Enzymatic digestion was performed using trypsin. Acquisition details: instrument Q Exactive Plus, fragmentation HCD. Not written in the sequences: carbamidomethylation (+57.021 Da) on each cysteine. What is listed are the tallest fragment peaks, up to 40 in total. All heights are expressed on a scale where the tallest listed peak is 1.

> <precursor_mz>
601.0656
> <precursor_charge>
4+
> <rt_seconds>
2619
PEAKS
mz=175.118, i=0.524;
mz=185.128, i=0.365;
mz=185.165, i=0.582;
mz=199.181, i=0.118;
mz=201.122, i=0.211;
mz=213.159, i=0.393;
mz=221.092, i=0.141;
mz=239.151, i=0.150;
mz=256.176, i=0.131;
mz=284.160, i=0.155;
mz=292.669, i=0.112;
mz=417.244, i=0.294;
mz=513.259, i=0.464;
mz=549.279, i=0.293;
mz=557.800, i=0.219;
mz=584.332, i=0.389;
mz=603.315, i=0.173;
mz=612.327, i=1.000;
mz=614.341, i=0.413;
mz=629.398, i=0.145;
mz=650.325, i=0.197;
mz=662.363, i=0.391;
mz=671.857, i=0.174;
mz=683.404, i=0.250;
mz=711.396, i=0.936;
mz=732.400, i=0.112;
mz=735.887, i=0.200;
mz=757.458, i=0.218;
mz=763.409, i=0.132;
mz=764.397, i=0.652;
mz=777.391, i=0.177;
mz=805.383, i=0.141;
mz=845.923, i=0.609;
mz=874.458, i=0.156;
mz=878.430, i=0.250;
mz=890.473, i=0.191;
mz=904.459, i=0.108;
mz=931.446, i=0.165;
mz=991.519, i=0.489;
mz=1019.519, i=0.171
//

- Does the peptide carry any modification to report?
  No, none.

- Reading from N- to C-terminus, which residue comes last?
  R, arginine.

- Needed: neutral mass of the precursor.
  It is 2400.233 Da, since (m/z − 1.00728) × 4 gives that value.

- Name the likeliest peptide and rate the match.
  1. VRPCVVYGGADIGQQIRDLER 0.99

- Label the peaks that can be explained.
  b5 at 612.327; b6 at 711.396; y14(2+) at 764.397; y15(2+) at 845.923; y1 at 175.118; b4 at 513.259; y10(2+) at 614.341; a5 at 584.332; y3 at 417.244; a6 at 683.404; y9(2+) at 557.800; y13(2+) at 735.887; y11(2+) at 671.857; b7 at 874.458; b2-NH3 at 239.151; int(YG) at 221.092; b2 at 256.176